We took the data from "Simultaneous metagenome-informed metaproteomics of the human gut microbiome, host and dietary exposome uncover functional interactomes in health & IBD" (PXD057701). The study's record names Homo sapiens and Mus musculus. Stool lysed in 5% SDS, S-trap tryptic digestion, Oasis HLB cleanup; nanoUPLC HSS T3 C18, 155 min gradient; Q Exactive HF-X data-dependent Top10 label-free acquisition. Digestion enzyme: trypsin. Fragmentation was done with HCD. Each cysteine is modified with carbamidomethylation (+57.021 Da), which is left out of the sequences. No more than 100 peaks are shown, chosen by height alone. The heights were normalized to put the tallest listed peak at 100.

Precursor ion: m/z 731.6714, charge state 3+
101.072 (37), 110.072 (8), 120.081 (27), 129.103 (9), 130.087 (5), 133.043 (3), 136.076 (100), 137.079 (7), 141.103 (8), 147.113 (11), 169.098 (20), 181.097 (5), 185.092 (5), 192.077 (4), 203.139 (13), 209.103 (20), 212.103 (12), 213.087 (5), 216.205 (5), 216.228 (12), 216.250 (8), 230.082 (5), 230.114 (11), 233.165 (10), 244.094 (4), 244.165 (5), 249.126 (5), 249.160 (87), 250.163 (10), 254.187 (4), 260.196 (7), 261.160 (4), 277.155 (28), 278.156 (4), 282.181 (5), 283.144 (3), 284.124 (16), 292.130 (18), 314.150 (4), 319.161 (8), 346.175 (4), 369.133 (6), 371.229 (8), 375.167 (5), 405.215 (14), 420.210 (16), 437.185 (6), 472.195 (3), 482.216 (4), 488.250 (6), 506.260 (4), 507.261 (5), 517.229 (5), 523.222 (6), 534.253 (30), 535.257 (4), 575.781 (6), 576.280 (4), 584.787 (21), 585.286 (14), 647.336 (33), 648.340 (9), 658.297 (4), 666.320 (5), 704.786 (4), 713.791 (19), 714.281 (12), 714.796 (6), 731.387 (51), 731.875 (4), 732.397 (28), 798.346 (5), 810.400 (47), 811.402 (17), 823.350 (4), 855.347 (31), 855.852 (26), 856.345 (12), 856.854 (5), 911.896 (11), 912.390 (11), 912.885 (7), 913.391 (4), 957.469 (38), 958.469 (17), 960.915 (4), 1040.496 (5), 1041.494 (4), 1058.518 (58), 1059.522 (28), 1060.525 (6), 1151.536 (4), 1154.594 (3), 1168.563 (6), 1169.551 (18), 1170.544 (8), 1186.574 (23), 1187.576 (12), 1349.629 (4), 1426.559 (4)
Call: AHCLSEVEHDTM[Oxidation]PADLPAIA - leaning, 70%; else AHCLSEVEH[Oxidation]DTMPADLPAIA - doubtful, 5%
Peaks accounted for, assuming the first:
m/z 203.139: y2 +IA
m/z 371.229: y4 +PA
m/z 209.103: b2 +AH
m/z 369.133: b3 +C
m/z 482.216: b4 +L
m/z 1426.559: b12
m/z 713.791: b12++
m/z 855.347: b15++ +PAD
m/z 911.896: b16++ +L
m/z 704.786: b12-H2O++
m/z 110.072: imm(H)
m/z 133.043: imm(C(cam))
m/z 855.852: b15++ isotope
m/z 912.390: b16++ isotope
m/z 912.885: b16++ 2nd isotope
m/z 913.391: b16++ 3rd isotope